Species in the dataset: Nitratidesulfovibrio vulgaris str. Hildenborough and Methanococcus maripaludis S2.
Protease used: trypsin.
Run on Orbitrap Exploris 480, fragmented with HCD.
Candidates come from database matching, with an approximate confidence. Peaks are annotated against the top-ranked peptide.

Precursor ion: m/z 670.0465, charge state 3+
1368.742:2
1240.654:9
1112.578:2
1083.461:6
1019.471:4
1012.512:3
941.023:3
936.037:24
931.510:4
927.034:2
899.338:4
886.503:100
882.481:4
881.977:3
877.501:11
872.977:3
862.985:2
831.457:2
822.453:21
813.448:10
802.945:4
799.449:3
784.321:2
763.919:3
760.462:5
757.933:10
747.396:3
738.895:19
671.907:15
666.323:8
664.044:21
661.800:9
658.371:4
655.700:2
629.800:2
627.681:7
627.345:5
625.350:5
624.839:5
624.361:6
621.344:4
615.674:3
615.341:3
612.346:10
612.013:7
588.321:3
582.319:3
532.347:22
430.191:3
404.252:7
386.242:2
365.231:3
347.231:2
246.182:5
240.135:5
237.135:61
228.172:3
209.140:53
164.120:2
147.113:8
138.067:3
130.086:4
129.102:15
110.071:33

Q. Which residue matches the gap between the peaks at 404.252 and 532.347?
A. It works out to 128.095, which fits lysine (K) (residue mass 128.095).

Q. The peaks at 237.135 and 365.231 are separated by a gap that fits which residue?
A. With a residue mass of 128.095, lysine (K) matches the gap of 128.096.

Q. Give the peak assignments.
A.
147.113  y1+
246.182  y2+
347.231  y3+
404.252  y4+
532.347  y5+
760.462  y7+
671.907  y12++
757.933  y14++
822.453  y15++
886.503  y16++
936.037  y17++
624.361  y17+++
237.135  b2+
365.231  b3+
666.323  b6+
624.839  b11++
738.895  b13++
802.945  b14++
831.457  b15++
881.977  b16++
931.510  b17++
129.102  y1-H2O+
130.086  y1-NH3+
228.172  y2-H2O+
386.242  y4-H2O+
813.448  y15-H2O++
877.501  y16-H2O++
927.034  y17-H2O++
872.977  b16-H2O++
209.140  a2+
664.044  prec-H2O+++
430.191  int(KEGD)
110.071  H immonium
882.481  b16++ isotope

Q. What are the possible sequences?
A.
1) HVKEGDVLRVDLDKGTVK [0.99]